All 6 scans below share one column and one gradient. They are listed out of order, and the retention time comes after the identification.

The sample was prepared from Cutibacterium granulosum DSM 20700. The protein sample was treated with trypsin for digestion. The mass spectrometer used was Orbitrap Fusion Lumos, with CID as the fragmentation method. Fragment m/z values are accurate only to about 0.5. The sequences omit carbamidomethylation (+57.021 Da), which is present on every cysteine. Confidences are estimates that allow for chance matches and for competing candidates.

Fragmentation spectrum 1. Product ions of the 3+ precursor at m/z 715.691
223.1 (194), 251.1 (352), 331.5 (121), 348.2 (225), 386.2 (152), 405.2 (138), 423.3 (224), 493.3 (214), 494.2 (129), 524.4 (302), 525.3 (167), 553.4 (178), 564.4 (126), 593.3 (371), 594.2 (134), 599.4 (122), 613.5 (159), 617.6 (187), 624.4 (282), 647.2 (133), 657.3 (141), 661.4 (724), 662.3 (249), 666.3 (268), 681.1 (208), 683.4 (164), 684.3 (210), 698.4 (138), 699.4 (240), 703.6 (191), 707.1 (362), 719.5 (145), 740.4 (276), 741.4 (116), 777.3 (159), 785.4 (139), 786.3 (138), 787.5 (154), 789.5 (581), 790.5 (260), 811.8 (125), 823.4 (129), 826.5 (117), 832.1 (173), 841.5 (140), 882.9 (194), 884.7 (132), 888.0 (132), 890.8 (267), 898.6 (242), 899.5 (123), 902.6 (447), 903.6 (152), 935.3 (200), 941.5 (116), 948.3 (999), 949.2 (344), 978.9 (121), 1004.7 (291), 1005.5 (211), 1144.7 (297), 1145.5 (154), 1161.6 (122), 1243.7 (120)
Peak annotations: a2 = 223.1, b2 = 251.1, b3-H2O = 348.2, y3 = 423.3, y4 = 524.4, b5 = 593.3, b5 isotope = 594.2, b11-H2O 2+ = 613.5, y10 2+ = 624.4, y5 = 661.4, y5 isotope = 662.3, y12 2+ = 703.6, b6 = 740.4, b6 isotope = 741.4, y6 = 789.5, y6 isotope = 790.5, b14 2+ = 811.8, y14 2+ = 826.5, b7 = 841.5, y15 2+ = 890.8, b8 = 898.6, b8 isotope = 899.5, y7 = 902.6, y7 isotope = 903.6, y16 2+ = 948.3, y17 2+ = 1004.7, b10 = 1144.7, b10 isotope = 1145.5, b11 = 1243.7
Likeliest peptide: HLDQVFTGMDVLQHTTFR
Confidence in the match: 99%
Retention time: 58.6 min

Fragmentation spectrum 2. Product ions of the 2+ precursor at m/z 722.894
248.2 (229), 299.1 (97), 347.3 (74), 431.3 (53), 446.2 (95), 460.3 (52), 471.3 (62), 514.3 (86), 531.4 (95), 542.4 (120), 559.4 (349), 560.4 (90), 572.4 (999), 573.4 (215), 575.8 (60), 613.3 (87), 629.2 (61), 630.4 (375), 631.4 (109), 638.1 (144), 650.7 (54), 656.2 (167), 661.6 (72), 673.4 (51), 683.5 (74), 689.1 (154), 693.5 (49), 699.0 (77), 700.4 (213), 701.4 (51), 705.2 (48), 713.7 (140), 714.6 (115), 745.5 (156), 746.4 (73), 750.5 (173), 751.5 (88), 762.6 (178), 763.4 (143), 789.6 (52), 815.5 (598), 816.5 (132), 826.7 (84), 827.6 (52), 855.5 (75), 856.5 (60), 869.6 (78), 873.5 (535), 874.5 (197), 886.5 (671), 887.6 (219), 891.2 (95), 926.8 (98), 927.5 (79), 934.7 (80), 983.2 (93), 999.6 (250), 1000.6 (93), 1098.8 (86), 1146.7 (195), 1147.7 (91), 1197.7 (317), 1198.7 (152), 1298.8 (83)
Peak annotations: y2 = 248.2, b3 = 299.1, y3 = 347.3, b4 = 446.2, a5 = 531.4, b5-NH3 = 542.4, b5 = 559.4, b5 isotope = 560.4, y5 = 572.4, y5 isotope = 573.4, b6-NH3 = 613.3, b6 = 630.4, b6 isotope = 631.4, y11 2+ = 638.1, y12 2+ = 673.4, y6-NH3 = 683.5, y6 = 700.4, y6 isotope = 701.4, b7 = 745.5, b7 isotope = 746.4, y7 = 815.5, y7 isotope = 816.5, b8-H2O = 855.5, y8-NH3 = 869.6, b8 = 873.5, b8 isotope = 874.5, y8 = 886.5, y8 isotope = 887.6, y9 = 999.6, y9 isotope = 1000.6, y10 = 1146.7, y10 isotope = 1147.7, b11 = 1197.7, b11 isotope = 1198.7, b12 = 1298.8
Likeliest peptide: VAQFLADQPQVTK
Confidence in the match: 99%
Retention time: 39.3 min

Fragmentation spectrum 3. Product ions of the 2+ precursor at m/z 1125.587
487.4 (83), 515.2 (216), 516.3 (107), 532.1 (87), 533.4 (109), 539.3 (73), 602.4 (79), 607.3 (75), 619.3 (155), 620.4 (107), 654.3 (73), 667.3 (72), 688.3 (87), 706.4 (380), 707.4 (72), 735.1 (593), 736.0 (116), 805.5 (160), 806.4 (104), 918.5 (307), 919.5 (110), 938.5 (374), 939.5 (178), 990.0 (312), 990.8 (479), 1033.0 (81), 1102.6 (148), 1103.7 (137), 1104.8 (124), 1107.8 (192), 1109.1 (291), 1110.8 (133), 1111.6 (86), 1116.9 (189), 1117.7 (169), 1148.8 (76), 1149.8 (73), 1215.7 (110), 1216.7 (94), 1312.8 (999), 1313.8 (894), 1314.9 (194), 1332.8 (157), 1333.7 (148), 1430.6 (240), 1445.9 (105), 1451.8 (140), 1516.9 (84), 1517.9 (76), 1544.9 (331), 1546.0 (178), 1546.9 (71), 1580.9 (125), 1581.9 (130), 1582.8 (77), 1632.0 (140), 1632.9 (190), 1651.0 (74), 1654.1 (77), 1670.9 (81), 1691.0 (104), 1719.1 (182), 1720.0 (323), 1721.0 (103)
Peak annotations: y5-NH3 = 602.4, y5 = 619.3, y6-H2O = 688.3, y6 = 706.4, y6 isotope = 707.4, y13 2+ = 735.1, y7 = 805.5, y7 isotope = 806.4, y8 = 918.5, y8 isotope = 919.5, b8 = 938.5, b8 isotope = 939.5, y17 2+ = 990.0, y10 = 1102.6, parent-H2O 2+ = 1116.9, b10 = 1148.8, y11 = 1215.7, y11 isotope = 1216.7, y12 = 1312.8, y12 isotope = 1313.8, b12 = 1332.8, b12 isotope = 1333.7, b13 = 1445.9, y13-NH3 = 1451.8, a14 = 1516.9, b14 = 1544.9, b14 isotope = 1546.0, y14-NH3 = 1580.9, y14-NH3 isotope = 1581.9, b15 = 1632.0, y15-H2O = 1651.0, a16 = 1691.0, b16 = 1719.1
Likeliest peptide: AAEYFAERPLALLVSSPMER
Confidence in the match: 99%
Retention time: 66.2 min

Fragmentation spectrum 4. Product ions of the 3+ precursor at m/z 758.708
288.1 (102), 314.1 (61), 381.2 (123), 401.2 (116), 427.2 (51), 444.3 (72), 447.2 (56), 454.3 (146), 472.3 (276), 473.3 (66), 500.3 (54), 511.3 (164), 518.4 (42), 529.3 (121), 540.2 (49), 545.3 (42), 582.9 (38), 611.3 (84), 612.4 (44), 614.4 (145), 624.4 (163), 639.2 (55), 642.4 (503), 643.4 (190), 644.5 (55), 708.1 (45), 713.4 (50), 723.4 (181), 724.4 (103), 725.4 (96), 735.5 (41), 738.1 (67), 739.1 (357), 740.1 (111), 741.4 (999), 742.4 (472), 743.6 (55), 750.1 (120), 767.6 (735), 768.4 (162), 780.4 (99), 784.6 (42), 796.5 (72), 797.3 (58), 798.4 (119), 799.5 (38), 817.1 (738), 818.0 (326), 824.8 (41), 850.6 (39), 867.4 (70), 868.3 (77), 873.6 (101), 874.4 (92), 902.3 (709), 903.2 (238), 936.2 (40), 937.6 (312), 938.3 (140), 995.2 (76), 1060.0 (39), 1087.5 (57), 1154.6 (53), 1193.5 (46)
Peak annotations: b3 = 288.1, y3 = 381.2, b4 = 401.2, a5 = 444.3, b5-H2O = 454.3, b5 = 472.3, b5 isotope = 473.3, b6-H2O = 511.3, b6 = 529.3, y5 = 611.3, y5 isotope = 612.4, b7-H2O = 624.4, b7 = 642.4, b7 isotope = 643.4, a8 = 713.4, b8-H2O = 723.4, b8-H2O isotope = 724.4, y6 = 725.4, y13 2+ = 739.1, b8 = 741.4, b8 isotope = 742.4, y14 2+ = 767.6, b9-H2O = 780.4, y7 = 796.5, b9 = 798.4, b9 isotope = 799.5, y15 2+ = 817.1, y8 = 867.4, y16 2+ = 873.6, y17 2+ = 902.3, y18 2+ = 937.6, y10 = 1087.5
Likeliest peptide: SAELAGIVGPYEGYAANTEPHK
Confidence in the match: 99%
Retention time: 51.3 min

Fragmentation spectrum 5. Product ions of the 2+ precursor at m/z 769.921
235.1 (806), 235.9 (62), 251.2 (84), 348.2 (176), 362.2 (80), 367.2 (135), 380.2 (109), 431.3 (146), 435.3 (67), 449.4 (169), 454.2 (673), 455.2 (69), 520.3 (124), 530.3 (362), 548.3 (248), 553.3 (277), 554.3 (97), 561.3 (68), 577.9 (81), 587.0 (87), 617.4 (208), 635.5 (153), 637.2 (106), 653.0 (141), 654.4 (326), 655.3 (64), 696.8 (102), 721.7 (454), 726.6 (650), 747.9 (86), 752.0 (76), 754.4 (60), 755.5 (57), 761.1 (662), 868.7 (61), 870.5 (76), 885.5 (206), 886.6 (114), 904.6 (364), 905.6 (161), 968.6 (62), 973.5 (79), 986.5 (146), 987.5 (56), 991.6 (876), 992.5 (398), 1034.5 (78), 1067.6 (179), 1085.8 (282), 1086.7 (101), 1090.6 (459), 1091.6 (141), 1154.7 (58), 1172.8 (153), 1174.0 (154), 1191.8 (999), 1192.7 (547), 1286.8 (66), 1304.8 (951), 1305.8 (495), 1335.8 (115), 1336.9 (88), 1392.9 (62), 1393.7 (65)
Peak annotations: b2 = 235.1, b3 = 348.2, y3 = 367.2, b4-H2O = 431.3, b4 = 449.4, y4 = 454.2, y4 isotope = 455.2, a5 = 520.3, b5-H2O = 530.3, b5 = 548.3, y5 = 553.3, y5 isotope = 554.3, b11 2+ = 587.0, b6-H2O = 617.4, b6 = 635.5, y12 2+ = 653.0, y6 = 654.4, y6 isotope = 655.3, y13 2+ = 721.7, b7-H2O = 754.4, parent-H2O 2+ = 761.1, b8 = 885.5, y8 = 904.6, y8 isotope = 905.6, b9-H2O = 968.6, y9-H2O = 973.5, b9 = 986.5, b9 isotope = 987.5, y9 = 991.6, y9 isotope = 992.5, b10-H2O = 1067.6, b10 = 1085.8, b10 isotope = 1086.7, y10 = 1090.6, y10 isotope = 1091.6, b11-H2O = 1154.7, b11 = 1172.8, y11 = 1191.8, y11 isotope = 1192.7, y12-H2O = 1286.8, y12 = 1304.8, y12 isotope = 1305.8, b12 = 1335.8, b12 isotope = 1336.9, b13 = 1392.9, b13 isotope = 1393.7
Likeliest peptide: PHLTVSHLTVSYGK
Confidence in the match: 99%
Retention time: 32.0 min

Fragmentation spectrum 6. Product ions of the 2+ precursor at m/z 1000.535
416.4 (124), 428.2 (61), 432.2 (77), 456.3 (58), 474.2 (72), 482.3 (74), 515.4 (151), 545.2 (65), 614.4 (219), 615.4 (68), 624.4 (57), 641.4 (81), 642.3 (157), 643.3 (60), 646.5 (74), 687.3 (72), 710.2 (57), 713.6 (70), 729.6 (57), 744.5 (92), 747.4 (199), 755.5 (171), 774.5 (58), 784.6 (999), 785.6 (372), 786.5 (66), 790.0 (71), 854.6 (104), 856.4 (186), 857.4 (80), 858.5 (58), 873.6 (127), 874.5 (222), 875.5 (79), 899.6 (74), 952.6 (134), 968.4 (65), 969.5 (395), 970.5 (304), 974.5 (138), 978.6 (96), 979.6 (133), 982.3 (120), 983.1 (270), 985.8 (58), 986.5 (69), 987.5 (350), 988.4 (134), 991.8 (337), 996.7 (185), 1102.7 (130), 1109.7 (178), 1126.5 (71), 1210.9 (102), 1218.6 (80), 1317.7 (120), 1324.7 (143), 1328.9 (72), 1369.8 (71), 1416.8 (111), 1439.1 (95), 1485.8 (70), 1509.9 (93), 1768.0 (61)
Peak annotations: y3 = 416.4, b4-NH3 = 474.2, y4 = 515.4, b5-NH3 = 545.2, y5 = 614.4, y5 isotope = 615.4, y6 = 713.6, y14 2+ = 755.5, y7 = 784.6, y7 isotope = 785.6, b8-NH3 = 874.5, b8-NH3 isotope = 875.5, y8 = 899.6, y9-H2O = 978.6, y9-NH3 = 979.6, b9-H2O = 986.5, b9-NH3 = 987.5, b9-NH3 isotope = 988.4, parent-H2O 2+ = 991.8, y9 = 996.7, y10 = 1109.7, y11 = 1210.9, y12 = 1324.7, b13-NH3 = 1369.8, b14 = 1485.8, y14 = 1509.9
Likeliest peptide: QNTFANNTIPDAVVVQIR
Confidence in the match: 99%
Retention time: 60.2 min